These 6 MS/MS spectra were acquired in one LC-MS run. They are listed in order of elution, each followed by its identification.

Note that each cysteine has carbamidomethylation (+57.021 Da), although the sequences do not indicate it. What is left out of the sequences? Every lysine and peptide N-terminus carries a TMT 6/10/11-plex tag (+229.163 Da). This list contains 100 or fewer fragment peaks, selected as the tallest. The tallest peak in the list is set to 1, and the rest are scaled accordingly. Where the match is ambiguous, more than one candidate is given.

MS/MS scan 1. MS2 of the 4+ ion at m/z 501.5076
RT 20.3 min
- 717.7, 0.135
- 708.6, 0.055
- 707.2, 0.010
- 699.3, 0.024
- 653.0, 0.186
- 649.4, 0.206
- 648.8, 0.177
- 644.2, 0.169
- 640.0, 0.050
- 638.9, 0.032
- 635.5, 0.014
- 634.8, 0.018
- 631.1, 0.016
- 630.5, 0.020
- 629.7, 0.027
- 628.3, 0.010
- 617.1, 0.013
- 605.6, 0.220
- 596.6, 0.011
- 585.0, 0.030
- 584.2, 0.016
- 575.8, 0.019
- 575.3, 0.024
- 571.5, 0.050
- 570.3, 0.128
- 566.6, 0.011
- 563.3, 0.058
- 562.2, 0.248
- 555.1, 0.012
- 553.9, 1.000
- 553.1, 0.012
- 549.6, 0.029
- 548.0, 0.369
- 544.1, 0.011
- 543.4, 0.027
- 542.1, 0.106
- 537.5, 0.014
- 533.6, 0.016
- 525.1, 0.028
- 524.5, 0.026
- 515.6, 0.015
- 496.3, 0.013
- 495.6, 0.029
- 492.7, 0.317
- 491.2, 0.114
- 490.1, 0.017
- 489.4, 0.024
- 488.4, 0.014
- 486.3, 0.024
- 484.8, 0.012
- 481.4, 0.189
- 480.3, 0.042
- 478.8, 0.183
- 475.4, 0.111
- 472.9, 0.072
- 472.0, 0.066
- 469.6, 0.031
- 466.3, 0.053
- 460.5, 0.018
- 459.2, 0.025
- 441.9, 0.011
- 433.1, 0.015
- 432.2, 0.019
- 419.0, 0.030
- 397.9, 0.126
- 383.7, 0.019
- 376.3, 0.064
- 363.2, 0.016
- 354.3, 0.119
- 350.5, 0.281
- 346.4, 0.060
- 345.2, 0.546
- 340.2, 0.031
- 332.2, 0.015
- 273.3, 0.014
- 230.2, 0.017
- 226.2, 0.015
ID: DPQHSSNATHHADK
Conf.: 0.99
Lower-ranked matches: n/a
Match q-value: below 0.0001 | From protein: Anion exchange protein (Slc4a4, E9Q8N8) | Protein positions: 1036-1049 | Precursor neutral mass: 2002.001 Da | Residues whose order the peaks leave open: P2-Q3, S6-H10
Ions assigned: 376.3: y1, 491.2: y2, 699.3: y4, 350.5: y4++, 605.6: y9++, 648.8: y10++, 717.7: y11++, 478.8: y11+++, 553.9: y13+++, 345.2: b1, 570.3: b3, 354.3: b4++, 653.0: b10++, 481.4: b11+++, 562.2: y3 or y8++

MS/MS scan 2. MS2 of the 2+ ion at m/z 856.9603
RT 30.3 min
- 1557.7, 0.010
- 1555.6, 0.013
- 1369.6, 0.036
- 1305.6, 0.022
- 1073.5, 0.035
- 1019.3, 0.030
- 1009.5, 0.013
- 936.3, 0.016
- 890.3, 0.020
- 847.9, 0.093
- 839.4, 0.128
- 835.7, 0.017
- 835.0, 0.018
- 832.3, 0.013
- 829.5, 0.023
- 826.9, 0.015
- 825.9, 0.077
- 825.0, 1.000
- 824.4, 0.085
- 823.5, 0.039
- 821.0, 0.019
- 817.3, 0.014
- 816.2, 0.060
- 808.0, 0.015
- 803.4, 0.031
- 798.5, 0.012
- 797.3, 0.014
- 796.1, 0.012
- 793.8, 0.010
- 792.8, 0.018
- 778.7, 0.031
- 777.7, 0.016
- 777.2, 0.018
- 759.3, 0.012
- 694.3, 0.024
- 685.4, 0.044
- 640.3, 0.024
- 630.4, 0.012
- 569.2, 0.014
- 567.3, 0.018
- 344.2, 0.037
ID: NPQAHIEGNM[Oxidation]K
Conf.: 0.99
Lower-ranked matches: n/a
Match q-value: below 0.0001 | From protein: GDP-mannose 4,6 dehydratase (Gmds, Q8K0C9) | Protein positions: 71-81 | Precursor neutral mass: 1711.906 Da | Residues whose order the peaks leave open: P2-Q3, H5-I6, G8-K11
Ions assigned: 694.3: y4, 823.5: y5, 1073.5: y7, 1369.6: y10, 685.4: y10++, 344.2: b1, 569.2: b3, 640.3: b4, 890.3: b6, 1019.3: b7, 759.3: b5-H2O, 847.9: precursor-H2O++

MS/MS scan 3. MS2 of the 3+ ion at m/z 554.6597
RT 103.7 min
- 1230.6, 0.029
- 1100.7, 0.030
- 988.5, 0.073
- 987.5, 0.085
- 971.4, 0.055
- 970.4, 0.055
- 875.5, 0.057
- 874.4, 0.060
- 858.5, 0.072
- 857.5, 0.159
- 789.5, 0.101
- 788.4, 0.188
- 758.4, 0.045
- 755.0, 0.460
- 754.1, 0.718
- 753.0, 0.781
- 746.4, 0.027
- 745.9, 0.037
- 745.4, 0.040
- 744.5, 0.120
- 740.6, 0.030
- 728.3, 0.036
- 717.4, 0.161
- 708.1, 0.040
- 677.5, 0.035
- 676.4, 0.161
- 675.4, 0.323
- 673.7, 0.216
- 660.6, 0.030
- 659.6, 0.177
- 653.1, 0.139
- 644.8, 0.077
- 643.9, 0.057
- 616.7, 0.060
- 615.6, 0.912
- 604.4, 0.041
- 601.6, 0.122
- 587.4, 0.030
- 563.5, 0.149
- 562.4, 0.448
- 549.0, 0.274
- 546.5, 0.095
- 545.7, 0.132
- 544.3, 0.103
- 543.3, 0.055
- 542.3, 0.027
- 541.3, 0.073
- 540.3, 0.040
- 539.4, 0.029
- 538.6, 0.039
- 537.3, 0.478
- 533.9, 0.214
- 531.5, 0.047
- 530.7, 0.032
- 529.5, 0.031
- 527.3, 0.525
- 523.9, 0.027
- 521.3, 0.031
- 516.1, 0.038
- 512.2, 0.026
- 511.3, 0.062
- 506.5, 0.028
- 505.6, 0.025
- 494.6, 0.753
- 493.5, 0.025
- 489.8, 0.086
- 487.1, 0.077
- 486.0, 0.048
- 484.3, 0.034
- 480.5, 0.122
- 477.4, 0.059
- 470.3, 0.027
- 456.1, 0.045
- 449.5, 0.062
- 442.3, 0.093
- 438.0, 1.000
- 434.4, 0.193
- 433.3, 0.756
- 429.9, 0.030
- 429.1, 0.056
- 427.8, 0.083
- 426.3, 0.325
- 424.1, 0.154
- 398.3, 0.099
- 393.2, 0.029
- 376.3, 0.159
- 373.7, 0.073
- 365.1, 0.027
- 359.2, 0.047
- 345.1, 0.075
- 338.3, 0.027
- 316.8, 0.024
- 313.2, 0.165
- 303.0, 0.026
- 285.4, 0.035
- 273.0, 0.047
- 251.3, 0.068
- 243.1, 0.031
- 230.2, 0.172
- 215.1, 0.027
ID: DRMLEILEGK
Conf.: 0.99
Lower-ranked matches: n/a
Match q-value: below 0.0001 | From protein: Eukaryotic translation initiation factor 4 gamma 2 (Eif4g2, Q62448) | Protein positions: 712-721 | Precursor neutral mass: 1660.957 Da | Residues whose order the peaks leave open: R2-E5
Ions assigned: 376.3: y1, 433.3: y2, 562.4: y3, 675.4: y4, 788.4: y5, 659.6: y9++, 345.1: b1, 874.4: b5, 438.0: b5++, 987.5: b6, 494.6: b6++, 1100.7: b7, 615.6: b8++, 643.9: b9++, 544.3: y3-H2O, 484.3: b2-NH3, 857.5: b5-NH3, 604.4: a3, 549.0: precursor-H2O+++, 434.4: y2 isotope, 563.5: y3 isotope, 676.4: y4 isotope, 789.5: y5 isotope, 858.5: b5-NH3 isotope

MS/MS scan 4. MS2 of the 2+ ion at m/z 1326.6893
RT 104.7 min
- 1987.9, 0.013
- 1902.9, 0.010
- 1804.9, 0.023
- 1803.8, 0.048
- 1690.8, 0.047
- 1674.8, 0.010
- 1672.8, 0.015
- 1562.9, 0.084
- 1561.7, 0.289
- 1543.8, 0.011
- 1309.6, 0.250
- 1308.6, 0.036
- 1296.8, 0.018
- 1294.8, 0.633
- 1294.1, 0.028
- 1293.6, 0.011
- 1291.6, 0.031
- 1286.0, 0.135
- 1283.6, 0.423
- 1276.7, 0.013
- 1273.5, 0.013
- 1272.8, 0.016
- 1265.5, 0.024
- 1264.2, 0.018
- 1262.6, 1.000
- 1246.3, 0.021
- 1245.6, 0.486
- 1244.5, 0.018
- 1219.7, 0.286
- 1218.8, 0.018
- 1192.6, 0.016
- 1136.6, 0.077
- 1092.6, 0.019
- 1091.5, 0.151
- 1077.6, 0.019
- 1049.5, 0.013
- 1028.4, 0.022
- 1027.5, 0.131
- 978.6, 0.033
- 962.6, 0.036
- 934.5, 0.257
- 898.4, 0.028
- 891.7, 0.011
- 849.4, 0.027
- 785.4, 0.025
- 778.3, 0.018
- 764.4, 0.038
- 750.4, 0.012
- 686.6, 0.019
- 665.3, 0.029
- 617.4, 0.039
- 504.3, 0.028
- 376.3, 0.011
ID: M[Oxidation]TANSVLEPGNSEVSLICEK
Conf.: 0.99
Lower-ranked matches: n/a
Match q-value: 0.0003 | From protein: RNA-binding protein Ro60 (RO60, O08848) | Protein positions: 288-307 | Precursor neutral mass: 2651.364 Da | Residues whose order the peaks leave open: M1-S5, P9-G10, N11-E13, S15-I17, C18-E19
Ions assigned: 376.3: y1, 665.3: y3, 978.6: y6, 1077.6: y7, 1561.7: y12, 1690.8: y13, 1803.8: y14, 750.4: b5, 849.4: b6, 962.6: b7, 1091.5: b8, 1245.6: b10, 1674.8: b14, 1672.8: y13-H2O, 934.5: a7, 1092.6: b8 isotope, 1562.9: y12 isotope, 1804.9: y14 isotope

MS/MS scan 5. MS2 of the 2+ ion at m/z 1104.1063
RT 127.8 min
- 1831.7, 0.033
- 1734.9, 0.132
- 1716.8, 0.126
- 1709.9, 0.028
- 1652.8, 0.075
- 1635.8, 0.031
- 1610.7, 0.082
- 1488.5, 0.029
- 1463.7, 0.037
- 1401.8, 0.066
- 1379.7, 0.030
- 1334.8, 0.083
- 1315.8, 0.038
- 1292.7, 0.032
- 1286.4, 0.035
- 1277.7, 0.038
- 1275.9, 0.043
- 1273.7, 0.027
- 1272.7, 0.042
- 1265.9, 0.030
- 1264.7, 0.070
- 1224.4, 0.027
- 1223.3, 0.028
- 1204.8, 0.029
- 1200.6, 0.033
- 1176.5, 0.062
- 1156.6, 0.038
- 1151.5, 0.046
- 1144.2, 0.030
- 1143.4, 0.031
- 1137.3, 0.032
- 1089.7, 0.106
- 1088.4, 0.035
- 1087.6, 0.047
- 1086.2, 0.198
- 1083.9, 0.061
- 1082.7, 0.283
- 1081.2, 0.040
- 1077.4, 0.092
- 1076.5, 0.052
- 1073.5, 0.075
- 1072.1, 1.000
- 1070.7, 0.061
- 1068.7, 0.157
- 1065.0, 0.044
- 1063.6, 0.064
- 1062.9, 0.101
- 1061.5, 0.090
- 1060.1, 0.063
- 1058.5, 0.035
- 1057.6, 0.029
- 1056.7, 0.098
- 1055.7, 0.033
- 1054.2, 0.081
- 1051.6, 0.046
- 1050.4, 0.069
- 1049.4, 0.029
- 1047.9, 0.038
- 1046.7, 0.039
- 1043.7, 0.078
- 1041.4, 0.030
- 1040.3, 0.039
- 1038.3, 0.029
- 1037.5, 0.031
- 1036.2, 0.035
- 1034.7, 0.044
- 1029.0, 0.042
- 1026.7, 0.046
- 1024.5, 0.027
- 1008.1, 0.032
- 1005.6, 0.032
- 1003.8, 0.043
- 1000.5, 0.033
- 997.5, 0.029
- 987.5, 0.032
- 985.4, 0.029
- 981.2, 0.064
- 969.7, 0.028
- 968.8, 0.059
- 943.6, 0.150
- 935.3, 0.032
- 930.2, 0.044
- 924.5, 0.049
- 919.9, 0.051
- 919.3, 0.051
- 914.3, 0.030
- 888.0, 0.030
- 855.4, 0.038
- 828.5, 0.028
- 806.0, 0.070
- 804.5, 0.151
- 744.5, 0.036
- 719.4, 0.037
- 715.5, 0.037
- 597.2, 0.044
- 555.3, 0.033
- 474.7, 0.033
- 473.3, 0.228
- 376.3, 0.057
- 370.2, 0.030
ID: VIICLDLSEEM[Oxidation]SVPK
Conf.: 0.99
Lower-ranked matches: n/a
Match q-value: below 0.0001 | From protein: BRISC and BRCA1-A complex member 1 (Babam1, Q3UI43) | Protein positions: 99-113 | Precursor neutral mass: 2206.198 Da | Residues whose order the peaks leave open: V1-I3, S8-E9, M11-V13
Ions assigned: 376.3: y1, 473.3: y2, 1264.7: y9, 1379.7: y10, 1652.8: y12, 715.5: b4, 828.5: b5, 943.6: b6, 1056.7: b7, 1272.7: b9, 1401.8: b10, 1734.9: b13, 1716.8: b13-H2O, 1057.6: b7 isotope, 1265.9: y9 isotope, 1273.7: b9 isotope

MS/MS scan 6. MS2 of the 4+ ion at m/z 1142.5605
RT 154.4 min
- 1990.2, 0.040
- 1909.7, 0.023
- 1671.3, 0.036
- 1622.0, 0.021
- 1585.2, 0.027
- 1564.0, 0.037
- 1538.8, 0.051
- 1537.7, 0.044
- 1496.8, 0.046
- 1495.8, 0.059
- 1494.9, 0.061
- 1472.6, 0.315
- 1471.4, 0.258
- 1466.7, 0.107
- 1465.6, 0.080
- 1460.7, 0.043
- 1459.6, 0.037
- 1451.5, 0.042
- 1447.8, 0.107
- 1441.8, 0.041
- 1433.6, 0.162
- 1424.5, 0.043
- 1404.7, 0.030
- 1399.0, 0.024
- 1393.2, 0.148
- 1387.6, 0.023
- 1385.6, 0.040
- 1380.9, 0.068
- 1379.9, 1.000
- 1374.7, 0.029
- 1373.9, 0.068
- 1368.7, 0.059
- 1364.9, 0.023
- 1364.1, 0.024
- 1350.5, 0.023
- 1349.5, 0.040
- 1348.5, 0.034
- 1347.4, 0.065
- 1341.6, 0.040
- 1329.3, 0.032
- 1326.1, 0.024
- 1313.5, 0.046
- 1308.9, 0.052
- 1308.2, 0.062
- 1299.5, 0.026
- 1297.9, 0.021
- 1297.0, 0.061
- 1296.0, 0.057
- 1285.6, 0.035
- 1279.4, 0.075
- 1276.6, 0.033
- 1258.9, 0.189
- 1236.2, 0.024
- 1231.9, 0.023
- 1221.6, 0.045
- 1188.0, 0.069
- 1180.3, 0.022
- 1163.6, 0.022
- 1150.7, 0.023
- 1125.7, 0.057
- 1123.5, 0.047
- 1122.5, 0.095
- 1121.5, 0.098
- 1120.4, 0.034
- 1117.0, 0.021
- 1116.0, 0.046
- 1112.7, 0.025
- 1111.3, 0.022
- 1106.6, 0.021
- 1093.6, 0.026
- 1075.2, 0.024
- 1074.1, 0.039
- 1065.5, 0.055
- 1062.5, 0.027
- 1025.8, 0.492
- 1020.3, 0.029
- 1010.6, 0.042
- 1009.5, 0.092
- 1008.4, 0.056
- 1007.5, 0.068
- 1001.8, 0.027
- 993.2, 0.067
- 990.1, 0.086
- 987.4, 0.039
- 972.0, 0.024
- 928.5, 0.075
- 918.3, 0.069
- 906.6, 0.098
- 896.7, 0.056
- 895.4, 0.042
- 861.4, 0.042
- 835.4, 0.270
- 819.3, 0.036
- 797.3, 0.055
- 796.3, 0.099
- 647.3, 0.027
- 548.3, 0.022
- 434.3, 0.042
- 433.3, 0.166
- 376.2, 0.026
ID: YSNSDVIIYVGCGERGNEMSEVLRDFPELTMEVDGK
Conf.: 0.98
Lower-ranked matches: n/a
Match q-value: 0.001 | From protein: V-type proton ATPase catalytic subunit A (Atp6v1a, P50516) | Protein positions: 266-301 | Precursor neutral mass: 4566.213 Da | Residues whose order the peaks leave open: Y1-D5, I7-D25, F26-E32
Ions assigned: 376.2: y1, 433.3: y2, 548.3: y3, 647.3: y4, 1494.9: y11, 796.3: b5, 895.4: b6, 1121.5: y8 or b8, 1258.9: b31-H2O+++ or b31-NH3+++, 434.3: y2 isotope, 797.3: b5 isotope, 1495.8: y11 isotope

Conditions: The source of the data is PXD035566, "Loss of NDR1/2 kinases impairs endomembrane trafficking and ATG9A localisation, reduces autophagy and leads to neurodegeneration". Taxonomy: Mus musculus. Experimental condition: strain: C57BL/6J background; material: hippocampus; time: postnatal day 20; extract: total proteome (phospho-enrichment flow-through), high-pH reversed-phase fraction; tmt mix: 5 control and 5 Ndr1/2 double knockout hippocampi; fraction: high-pH fraction 4. Enzyme used for proteolysis: trypsin. The mass spectrometer used was Orbitrap Eclipse, with CID as the fragmentation method. Fragment tolerance: 0.5 m/z.